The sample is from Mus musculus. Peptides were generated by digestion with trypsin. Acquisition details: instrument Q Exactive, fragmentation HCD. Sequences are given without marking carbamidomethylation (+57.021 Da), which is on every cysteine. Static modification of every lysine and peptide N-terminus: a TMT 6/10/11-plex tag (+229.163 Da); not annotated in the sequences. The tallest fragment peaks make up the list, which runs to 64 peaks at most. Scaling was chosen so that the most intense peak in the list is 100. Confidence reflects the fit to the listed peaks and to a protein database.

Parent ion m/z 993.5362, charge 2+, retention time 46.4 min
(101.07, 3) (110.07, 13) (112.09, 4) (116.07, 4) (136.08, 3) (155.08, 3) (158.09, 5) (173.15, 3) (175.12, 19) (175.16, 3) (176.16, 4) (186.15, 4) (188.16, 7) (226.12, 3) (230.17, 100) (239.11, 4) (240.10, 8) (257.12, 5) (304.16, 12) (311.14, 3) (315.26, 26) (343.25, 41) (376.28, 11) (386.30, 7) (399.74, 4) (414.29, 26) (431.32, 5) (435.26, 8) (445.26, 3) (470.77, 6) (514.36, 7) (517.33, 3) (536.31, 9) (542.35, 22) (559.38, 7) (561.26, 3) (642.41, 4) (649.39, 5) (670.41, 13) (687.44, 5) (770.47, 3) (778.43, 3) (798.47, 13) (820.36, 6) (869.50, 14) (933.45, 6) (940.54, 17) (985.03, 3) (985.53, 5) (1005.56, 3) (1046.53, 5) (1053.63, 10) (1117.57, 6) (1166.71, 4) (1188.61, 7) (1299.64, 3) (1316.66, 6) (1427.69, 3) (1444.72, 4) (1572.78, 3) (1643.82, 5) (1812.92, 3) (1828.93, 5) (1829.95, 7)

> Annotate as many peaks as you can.
175.12 y(1)+
304.16 y(2)+
561.26 y(4)+
820.36 y(6)+
933.45 y(7)+
1046.53 y(8)+
1117.57 y(9)+
1188.61 y(10)+
1316.66 y(11)+
1444.72 y(12)+
1572.78 y(13)+
1643.82 y(14)+
343.25 b(1)+
414.29 b(2)+
542.35 b(3)+
670.41 b(4)+
798.47 b(5)+
869.50 b(6)+
940.54 b(7)+
1053.63 b(8)+
1166.71 b(9)+
158.09 y(1)-NH3+
1299.64 y(11)-NH3+
1427.69 y(12)-NH3+
315.26 a(1)+
386.30 a(2)+
514.36 a(3)+
642.41 a(4)+
770.47 a(5)+
985.03 prec-NH3++
257.12 int. QQ
101.07 immonium Q
112.09 immonium R-NH3
230.17 intact tag
985.53 prec-NH3++ iso1

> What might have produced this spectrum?
LAQQQAALLMQQEER
Conf.: confident

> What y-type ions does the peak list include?
y1, y2, y4, y6, y7, y8, y9, y10, y11, y12, y13 and y14.

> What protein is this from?
Splicing factor 3B subunit 2 (Sf3b2, Q3UJB0), residues 149 to 163.

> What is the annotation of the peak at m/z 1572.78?
mz=1572.78; ion=y(13)+; description=the last 13 residues (QQQAALLMQQEER), charge 1+